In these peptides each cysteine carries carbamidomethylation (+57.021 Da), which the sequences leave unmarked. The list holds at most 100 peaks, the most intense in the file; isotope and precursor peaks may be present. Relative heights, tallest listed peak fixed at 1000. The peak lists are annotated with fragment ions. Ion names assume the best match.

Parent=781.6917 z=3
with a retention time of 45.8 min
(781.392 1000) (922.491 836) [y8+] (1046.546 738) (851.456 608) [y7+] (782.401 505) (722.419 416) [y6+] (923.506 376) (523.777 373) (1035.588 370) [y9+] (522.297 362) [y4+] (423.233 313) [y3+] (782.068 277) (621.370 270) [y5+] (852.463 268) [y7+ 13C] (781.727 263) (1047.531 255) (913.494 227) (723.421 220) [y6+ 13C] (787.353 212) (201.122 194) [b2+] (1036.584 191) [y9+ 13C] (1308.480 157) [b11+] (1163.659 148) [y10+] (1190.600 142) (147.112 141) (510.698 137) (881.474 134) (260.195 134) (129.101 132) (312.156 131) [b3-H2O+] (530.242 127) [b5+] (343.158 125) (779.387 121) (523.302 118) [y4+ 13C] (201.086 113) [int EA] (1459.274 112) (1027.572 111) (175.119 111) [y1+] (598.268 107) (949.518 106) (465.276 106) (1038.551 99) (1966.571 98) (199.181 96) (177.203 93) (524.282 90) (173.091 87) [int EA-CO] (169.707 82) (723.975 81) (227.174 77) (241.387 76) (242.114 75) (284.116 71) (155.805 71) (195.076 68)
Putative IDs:
1. LSEAEDNM[Oxidation]NCQLAETVVTFR (confidence 99%)
Modified residues: oxidation on M8; Formula: C96H155N27O37S2; Share of listed intensity explained: 42%; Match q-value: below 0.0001; Protein: Small nuclear ribonucleoprotein Sm D3 (snr-1, Q17348); Protein positions: 33-52

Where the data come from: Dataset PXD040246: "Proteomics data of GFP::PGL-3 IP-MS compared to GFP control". The biological source of the sample is Caenorhabditis elegans. Experimental condition: material: embryos; treatment: heat stress (26 °C); extract: GFP-Trap immunoprecipitation. The enzyme used for digestion was trypsin. MS2 spectra: HCD, acquired on Orbitrap Exploris 480.